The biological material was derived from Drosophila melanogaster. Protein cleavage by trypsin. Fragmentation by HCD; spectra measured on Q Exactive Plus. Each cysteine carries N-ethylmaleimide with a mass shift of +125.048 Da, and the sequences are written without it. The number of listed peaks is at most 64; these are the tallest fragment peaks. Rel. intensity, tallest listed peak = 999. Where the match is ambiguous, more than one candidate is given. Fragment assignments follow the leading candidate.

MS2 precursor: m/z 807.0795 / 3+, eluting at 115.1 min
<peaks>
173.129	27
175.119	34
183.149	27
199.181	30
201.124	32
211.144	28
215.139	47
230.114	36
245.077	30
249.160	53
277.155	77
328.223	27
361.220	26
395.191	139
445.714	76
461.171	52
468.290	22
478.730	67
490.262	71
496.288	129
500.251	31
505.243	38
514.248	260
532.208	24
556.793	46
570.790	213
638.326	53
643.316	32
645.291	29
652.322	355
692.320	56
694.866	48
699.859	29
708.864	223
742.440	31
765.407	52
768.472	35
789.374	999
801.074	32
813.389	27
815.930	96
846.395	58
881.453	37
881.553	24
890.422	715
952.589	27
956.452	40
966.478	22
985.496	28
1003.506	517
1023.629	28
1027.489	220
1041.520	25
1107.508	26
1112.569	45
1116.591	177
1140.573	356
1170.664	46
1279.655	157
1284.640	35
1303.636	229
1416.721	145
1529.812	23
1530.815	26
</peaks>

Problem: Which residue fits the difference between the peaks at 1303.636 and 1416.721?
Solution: The residue mass of leucine or isoleucine (L/I) is 113.084, which matches the gap of 113.085.

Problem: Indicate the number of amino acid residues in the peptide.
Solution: Number of residues: 21.

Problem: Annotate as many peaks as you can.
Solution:
175.119  y1
361.220  y3
490.262  y4
692.320  y6
789.374  y7
395.191  y7(2+)
890.422  y8
445.714  y8(2+)
1003.506  y9
1116.591  y10
1279.655  y11
496.288  b4
956.452  b8
478.730  b8(2+)
1027.489  b9
514.248  b9(2+)
1140.573  b10
570.790  b10(2+)
1303.636  b11
652.322  b11(2+)
1416.721  b12
708.864  b12(2+)
1529.812  b13
765.407  b13(2+)
815.930  b14(2+)
985.496  y9-H2O
505.243  b9-H2O(2+)
643.316  b11-H2O(2+)
699.859  b12-H2O(2+)
468.290  a4
801.074  prec-H2O(3+)
183.149  internal-PL-CO
211.144  internal-PL
215.139  internal-IT
245.077  internal-DE
249.160  internal-IY-CO
277.155  internal-IY
328.223  internal-LIT
461.171  internal-PTM(+15.99)D
532.208  internal-PTM(+15.99)DA
645.291  internal-PTM(+15.99)DAI
1530.815  b13 isotope

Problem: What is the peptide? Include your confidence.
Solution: REPLPTM(+15.99)DAIYLITPSDESVR, probability 99%